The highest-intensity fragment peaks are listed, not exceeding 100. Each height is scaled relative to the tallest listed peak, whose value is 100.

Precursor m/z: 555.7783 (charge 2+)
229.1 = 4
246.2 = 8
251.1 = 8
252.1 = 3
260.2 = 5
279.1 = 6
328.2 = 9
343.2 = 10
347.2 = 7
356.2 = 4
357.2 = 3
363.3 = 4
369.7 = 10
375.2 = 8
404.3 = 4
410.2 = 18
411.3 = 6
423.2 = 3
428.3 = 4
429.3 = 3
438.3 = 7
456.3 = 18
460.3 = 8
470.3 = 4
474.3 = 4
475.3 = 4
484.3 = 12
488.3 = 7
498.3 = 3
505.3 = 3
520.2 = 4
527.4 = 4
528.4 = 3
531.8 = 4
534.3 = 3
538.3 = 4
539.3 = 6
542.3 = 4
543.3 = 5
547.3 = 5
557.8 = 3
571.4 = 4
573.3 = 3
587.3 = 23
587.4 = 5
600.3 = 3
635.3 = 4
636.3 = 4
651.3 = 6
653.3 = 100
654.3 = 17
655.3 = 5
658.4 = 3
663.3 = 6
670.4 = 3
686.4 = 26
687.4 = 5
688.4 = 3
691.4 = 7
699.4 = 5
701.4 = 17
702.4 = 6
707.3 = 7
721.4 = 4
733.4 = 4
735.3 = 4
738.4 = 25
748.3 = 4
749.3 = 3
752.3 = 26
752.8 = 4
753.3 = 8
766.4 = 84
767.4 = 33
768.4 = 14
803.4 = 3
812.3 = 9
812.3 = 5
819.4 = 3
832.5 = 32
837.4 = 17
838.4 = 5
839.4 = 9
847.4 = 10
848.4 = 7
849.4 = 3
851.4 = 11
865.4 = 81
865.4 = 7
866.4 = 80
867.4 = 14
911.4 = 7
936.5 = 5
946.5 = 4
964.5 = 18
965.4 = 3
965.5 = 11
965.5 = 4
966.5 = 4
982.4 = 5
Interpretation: DYMKDIVVQ
ID confidence: 99%
Modified residues: none
Formula: C49H79N11O16S
Monoisotopic mass: 1109.5427 Da
Precursor error: -0.6 ppm
Intensity explained: 49%
Cleavages seen: 7 of 8
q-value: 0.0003
Source protein: Calumenin (CALU, O43852)
Protein positions: 186-194
Organism: Homo sapiens
Peptide ends: one end was not made by the enzyme
What each peak is:
246.2 → y2+
573.3 → y5+
701.4 → y6+
832.5 → y7+
279.1 → b2+
410.2 → b3+
538.3 → b4+
653.3 → b5+
766.4 → b6+
865.4 → b7+
964.5 → b8+
229.1 → y2-NH3+
328.2 → y3-NH3+
520.2 → b4-H2O+
635.3 → b5-H2O+
636.3 → b5-NH3+
748.3 → b6-H2O+
847.4 → b7-H2O+
946.5 → b8-H2O+
251.1 → a2+
738.4 → a6+
837.4 → a7+
411.3 → b3+ M+1
654.3 → b5+ M+1
702.4 → y6+ M+1
767.4 → b6+ M+1
965.4 → b8+ M+1

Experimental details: The sample was prepared from Homo sapiens. Sample details: material: neural retina; clinical group: healthy (no visual impairment). Protein digestion was performed with chymotrypsin. The mass spectrometer was timsTOF Pro 2. Fragment m/z values are accurate only to about 0.5.